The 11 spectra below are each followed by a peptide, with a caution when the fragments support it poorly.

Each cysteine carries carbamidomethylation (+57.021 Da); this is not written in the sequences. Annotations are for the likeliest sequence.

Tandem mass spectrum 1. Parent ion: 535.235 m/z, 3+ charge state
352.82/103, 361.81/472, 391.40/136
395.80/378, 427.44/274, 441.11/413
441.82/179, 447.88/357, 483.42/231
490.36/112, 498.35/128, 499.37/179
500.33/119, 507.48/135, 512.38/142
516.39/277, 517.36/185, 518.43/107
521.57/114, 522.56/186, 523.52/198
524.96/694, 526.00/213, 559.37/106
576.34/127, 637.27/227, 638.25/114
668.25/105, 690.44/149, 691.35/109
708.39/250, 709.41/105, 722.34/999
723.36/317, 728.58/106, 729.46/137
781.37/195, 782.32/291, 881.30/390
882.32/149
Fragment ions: 512.38 is y4 | 722.34 is y6 +PI | 782.32 is b6 | 881.30 is b7 +V | 441.11 is b7++ | 723.36 is y6 13C | 882.32 is b7 13C
Proposed sequence: NLFCSCVPISDYQ via the M+1 peak
Conf.: moderate

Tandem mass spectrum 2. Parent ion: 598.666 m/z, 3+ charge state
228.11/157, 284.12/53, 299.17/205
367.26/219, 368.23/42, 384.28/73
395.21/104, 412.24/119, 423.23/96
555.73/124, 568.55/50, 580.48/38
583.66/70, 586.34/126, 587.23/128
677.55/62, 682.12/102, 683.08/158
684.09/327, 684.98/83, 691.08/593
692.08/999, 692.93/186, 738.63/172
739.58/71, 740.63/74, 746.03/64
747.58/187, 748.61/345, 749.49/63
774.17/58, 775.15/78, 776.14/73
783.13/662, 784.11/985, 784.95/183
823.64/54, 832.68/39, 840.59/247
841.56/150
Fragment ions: 692.08 is y11++ | 748.61 is y12++ +L | 784.11 is y13++ +A | 228.11 is b2 +LN | 299.17 is b3 +A | 412.24 is b4 +L | 683.08 is y11-H2O++ | 395.21 is b4-NH3 | 384.28 is a4
Proposed sequence: LNALP(+15.99)DVLEQFIHLR
Conf.: very low
Also possible: LNALPDVLEQFIH(+15.99)LR, very low
Localization is not certain.

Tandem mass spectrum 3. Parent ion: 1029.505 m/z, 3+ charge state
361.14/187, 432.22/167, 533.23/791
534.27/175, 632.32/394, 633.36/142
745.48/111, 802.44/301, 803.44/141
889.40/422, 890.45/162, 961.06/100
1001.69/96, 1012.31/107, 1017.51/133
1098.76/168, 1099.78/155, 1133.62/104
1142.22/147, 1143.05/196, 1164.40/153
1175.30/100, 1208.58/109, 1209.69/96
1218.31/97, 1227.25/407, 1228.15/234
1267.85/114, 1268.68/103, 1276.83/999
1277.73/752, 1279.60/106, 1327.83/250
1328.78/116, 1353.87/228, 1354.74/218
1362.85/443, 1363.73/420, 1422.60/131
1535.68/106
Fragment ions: none
Proposed sequence: no reliable match

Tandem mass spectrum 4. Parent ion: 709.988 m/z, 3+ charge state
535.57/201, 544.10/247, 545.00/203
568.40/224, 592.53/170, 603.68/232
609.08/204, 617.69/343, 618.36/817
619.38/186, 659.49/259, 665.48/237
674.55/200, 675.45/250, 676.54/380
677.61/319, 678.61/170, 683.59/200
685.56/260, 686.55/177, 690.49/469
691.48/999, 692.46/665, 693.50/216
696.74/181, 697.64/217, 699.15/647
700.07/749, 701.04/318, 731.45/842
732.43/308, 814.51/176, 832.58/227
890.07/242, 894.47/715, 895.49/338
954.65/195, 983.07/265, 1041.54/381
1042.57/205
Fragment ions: 618.36 is y5 | 731.45 is y6 +I | 894.47 is y7 +Y | 1041.54 is y8 +F | 592.53 is y10++ +AA | 832.58 is y14++ | 890.07 is y15++ +N(+0.98) | 954.65 is y16++ +E | 617.69 is b11++ | 699.15 is b12++ +Y | 619.38 is y5 13C | 732.43 is y6 13C | 895.49 is y7 13C | 1042.57 is y8 13C
Proposed sequence: YGEN(+0.98)SHQQAAFYIEENVK
Conf.: low
Also possible: YGENSHQQ(+0.98)AAFYIEENVK, very low; YGENSHQ(+0.98)QAAFYIEENVK, very low
Localization is not certain.

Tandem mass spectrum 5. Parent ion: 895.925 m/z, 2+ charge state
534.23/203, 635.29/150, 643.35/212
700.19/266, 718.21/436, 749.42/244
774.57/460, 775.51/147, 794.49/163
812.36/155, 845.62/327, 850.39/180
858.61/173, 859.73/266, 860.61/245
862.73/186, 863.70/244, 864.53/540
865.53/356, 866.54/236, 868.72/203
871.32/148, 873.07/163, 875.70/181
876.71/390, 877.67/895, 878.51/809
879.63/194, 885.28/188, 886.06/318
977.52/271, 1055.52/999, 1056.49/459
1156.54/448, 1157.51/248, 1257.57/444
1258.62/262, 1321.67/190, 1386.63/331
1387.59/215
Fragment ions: 1055.52 is y9 | 1156.54 is y10 +T | 1257.57 is y11 +T | 1386.63 is y12 +E | 534.23 is b4 | 635.29 is b5 +T | 718.21 is b6-H2O | 1056.49 is y9 13C | 1157.51 is y10 13C | 1258.62 is y11 13C | 1387.59 is y12 13C
Proposed sequence: (+42.01)-NTFETTPDYVLSAYK
Conf.: very low

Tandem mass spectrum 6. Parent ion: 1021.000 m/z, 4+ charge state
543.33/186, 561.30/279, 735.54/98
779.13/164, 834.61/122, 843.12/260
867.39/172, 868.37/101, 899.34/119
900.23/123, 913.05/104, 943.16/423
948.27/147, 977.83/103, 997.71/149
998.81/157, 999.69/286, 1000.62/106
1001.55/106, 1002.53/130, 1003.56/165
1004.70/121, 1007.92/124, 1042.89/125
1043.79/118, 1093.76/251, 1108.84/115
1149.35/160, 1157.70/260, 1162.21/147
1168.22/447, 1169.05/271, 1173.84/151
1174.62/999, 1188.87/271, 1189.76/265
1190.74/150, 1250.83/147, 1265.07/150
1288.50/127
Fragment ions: 867.39 is y7 | 735.54 is y12++ | 779.13 is y13++ +S | 843.12 is y14++ +Q | 943.16 is y16++ +SL | 999.69 is y17++ +L | 1042.89 is y18++ +S | 1093.76 is y19++ +T | 1157.70 is y20++ +Q | 1250.83 is y21++ +W | 1108.84 is y28+++ | 561.30 is b6 | 998.81 is b18++ | 1168.22 is y30-H2O+++ | 543.33 is b6-H2O | 868.37 is y7 13C
Proposed sequence: AFATGLPVFM(+15.99)VNTNTWQTSLSLQSFNLEVPVDDHER via the M+1 peak
Conf.: moderate
Also possible: AFATGLPVFM(+15.99)VN(+0.98)TNTWQTSLSLQSFNLEVPVDDHER, very low

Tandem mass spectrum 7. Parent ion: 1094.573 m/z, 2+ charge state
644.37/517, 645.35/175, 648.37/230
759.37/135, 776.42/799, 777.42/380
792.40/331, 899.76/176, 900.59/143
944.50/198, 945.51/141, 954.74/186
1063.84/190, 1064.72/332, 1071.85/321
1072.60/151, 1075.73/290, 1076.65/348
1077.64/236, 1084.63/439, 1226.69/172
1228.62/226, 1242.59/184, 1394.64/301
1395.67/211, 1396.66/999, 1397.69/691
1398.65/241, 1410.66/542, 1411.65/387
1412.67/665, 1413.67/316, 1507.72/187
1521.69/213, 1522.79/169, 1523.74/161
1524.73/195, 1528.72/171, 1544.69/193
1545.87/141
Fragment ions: 644.37 is y6 | 945.51 is y9 +SVD | 1228.62 is y12 +PVS | 1412.67 is y14 +P(+15.99)A | 648.37 is b5 | 776.42 is b6 +Q | 1544.69 is b14 | 1226.69 is b11-NH3 | 759.37 is y7 or b6-NH3 | 645.35 is y6 13C | 777.42 is b6 13C | 1413.67 is y14 13C | 1545.87 is b14 13C
Proposed sequence: LFIHHQP(+15.99)APVSSVDLLGEGR
Conf.: very low
Also possible: LFIHHQPAP(+15.99)VSSVDLLGEGR, very low
Localization is not certain.

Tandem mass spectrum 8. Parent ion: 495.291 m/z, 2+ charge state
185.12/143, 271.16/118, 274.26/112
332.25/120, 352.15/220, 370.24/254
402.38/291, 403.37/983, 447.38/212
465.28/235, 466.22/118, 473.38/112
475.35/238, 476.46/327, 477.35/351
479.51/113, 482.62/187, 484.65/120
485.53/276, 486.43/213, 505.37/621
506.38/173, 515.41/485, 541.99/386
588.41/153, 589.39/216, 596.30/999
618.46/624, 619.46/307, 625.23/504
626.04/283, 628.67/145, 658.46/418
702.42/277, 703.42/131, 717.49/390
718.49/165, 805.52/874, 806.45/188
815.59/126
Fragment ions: 274.26 is y2 +VR | 402.38 is y3 +Q | 515.41 is y4 +L | 658.46 is y5 +E(+14.02) | 805.52 is y6 +F | 403.37 is y6++ | 185.12 is b2 +LA | 332.25 is b3 +F | 475.35 is b4 +E(+14.02) | 588.41 is b5 +L | 815.59 is b7 +QV | 806.45 is y6 13C
Proposed sequence: LAFE(+14.02)LQVR
Conf.: high
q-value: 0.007

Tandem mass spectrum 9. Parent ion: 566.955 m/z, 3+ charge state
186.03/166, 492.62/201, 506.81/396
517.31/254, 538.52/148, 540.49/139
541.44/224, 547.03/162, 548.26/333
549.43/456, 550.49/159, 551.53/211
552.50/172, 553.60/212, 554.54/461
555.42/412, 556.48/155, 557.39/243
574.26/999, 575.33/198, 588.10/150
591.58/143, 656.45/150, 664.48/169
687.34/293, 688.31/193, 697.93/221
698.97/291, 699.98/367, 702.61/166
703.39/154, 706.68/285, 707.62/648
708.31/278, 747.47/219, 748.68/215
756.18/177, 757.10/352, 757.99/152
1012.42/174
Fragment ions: 517.31 is y5 | 574.26 is y6 +G | 687.34 is y7 +I | 664.48 is y12++ | 707.62 is y13++ +S | 757.10 is y14++ +V | 186.03 is b2 +AN | 1012.42 is b9 | 506.81 is b9++ | 554.54 is b10-H2O++ | 698.97 is b13++ or y13-H2O++ | 575.33 is y6 13C
Proposed sequence: ANVSQVM(+31.99)HIIGDVAGR
Conf.: high
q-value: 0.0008

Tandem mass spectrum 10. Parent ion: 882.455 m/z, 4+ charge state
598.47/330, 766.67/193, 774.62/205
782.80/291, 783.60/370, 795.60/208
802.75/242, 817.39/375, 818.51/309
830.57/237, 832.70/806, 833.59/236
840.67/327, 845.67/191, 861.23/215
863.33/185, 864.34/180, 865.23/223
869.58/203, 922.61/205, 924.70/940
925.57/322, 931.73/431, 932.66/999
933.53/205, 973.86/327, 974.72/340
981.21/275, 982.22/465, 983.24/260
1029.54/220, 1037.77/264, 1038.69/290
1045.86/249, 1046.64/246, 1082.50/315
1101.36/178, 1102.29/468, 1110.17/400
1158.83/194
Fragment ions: 774.62 is y13++ | 932.66 is y17++ | 982.22 is y18++ +V | 1110.17 is y20++ +QQ | 1082.50 is b10 | 598.47 is b11++ +L | 782.80 is b14++ +LQQ | 832.70 is b15++ +V | 861.23 is b16++ +G
Proposed sequence: ALDHQDVFGVLLQQVGTTGEIH(+15.99)DYSALITELK
Conf.: very low

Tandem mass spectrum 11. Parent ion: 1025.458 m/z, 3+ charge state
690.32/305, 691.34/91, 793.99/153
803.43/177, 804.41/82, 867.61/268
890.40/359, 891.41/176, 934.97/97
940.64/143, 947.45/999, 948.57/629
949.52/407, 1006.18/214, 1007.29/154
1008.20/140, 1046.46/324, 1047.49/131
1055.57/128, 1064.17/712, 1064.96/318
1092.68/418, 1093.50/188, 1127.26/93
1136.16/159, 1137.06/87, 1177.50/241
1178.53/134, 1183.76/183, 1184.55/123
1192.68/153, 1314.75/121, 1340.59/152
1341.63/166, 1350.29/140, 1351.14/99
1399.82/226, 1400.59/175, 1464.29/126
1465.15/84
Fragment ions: 690.32 is y6 | 803.43 is y7 +I | 890.40 is y8 +S | 947.45 is y9 +G | 1046.46 is y10 +V | 1177.50 is y11 +M | 1340.59 is y12 +Y | 793.99 is b14++ | 867.61 is b15++ +F | 1064.17 is b18++ +YMV | 1092.68 is b19++ +G | 1136.16 is b20++ +S | 1192.68 is b21++ +I | 1314.75 is b23++ +DE | 1350.29 is b24++ +A | 1399.82 is b25++ +V | 1464.29 is b26++ +E | 691.34 is y6 13C | 804.41 is y7 13C | 891.41 is y8 13C | 948.57 is y9 13C | 1047.49 is y10 13C | 1178.53 is y11 13C
Proposed sequence: GIM(+15.99)EGEYDHLPEQAFYMVGSIDEAVEK via the M+1 peak
Conf.: moderate
Also possible: GIM(+15.99)EGEYDHLPEQ(+0.98)AFYMVGSIDEAVEK, very low
The 1 Da shift has two readings: isotope or deamidation.

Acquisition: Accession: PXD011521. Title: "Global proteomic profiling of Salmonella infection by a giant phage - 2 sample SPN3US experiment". Cells pelleted and boiled in SDS buffer; SDS-PAGE with six gel slices per lane; TCEP reduction, iodoacetamide alkylation, trypsin digestion; label-free HPLC-ESI-MS/MS on an LTQ Orbitrap Velos Pro. The digest was prepared with trypsin. The instrument in this experiment was LTQ Orbitrap Velos. The fragment scans are low resolution (about ±0.5 m/z).